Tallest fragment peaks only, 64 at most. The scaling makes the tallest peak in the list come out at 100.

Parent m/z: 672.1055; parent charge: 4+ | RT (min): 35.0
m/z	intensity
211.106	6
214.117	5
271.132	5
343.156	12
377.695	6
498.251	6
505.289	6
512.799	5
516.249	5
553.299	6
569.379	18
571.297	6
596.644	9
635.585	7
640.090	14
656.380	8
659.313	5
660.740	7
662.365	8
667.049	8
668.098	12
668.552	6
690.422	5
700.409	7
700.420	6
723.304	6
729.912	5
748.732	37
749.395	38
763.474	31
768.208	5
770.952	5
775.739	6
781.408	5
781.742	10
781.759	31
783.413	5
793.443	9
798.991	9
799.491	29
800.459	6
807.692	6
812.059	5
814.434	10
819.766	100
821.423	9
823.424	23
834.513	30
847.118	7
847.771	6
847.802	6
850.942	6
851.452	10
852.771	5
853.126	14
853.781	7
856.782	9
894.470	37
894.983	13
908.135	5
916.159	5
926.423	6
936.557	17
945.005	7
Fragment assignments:
819.766 → y20^3+
894.470 → y14^2+
748.732 → y18^3+
781.759 → y19^3+
569.379 → y5
343.156 → b3
793.443 → y12^2+
596.644 → y14^3+
700.420 → y6
850.942 → y13^2+
211.106 → b2-H2O
781.408 → b7-H2O
Top candidate: [+42.0106]-SVNVNRSVSDQFYRYKMPRLIA
Chance of being right: 0.90
Mods: acetylation on the N-terminus
Calculated mass: 2684.3857 Da
Precursor error: +2.7 ppm
Intensity explained: 36%
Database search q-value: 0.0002
Source protein: Eukaryotic translation initiation factor 5 (Eif5, P59325)
Location: 2-23
Protein's organism: Mus musculus

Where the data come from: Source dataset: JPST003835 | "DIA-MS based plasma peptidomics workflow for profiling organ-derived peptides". Species: Mus musculus. The sample: material: pancreas; extract: endogenous peptide extract. The spectra come from peptides that were not subjected to protease digestion. The data come from timsTOF HT.